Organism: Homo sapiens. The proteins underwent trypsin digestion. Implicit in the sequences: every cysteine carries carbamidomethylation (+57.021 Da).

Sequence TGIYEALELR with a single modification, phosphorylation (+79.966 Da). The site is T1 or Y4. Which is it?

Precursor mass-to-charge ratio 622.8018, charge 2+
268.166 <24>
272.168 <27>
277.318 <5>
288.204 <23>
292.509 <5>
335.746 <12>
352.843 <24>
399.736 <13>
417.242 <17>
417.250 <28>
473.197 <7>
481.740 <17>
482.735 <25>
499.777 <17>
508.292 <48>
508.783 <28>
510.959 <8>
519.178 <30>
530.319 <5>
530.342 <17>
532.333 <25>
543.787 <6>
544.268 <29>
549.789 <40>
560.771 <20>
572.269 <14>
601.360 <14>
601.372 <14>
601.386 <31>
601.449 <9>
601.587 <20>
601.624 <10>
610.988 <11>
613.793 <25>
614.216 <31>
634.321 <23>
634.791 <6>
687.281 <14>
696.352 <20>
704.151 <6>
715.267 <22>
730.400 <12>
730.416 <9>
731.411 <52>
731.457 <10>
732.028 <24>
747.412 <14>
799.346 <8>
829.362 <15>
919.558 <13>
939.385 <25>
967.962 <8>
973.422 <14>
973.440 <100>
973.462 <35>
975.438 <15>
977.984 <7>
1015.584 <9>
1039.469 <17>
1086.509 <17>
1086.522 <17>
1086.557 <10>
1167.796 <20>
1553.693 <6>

The assignment to Y4 agrees with y9++ at 572.269, y7 at 973.440 and y8 at 1086.522, while the assignment to T1 does not. Modification site Y4, peptide TGIY(ph)EALELR.

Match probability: 99%
Peak annotations:
288.204 y2
417.242 y3
530.319 y4
572.269 y9++
601.372 y5
613.793 prec-H2O++
715.267 b6
730.416 y6
939.385 b8-H2O
973.440 y7
1086.522 y8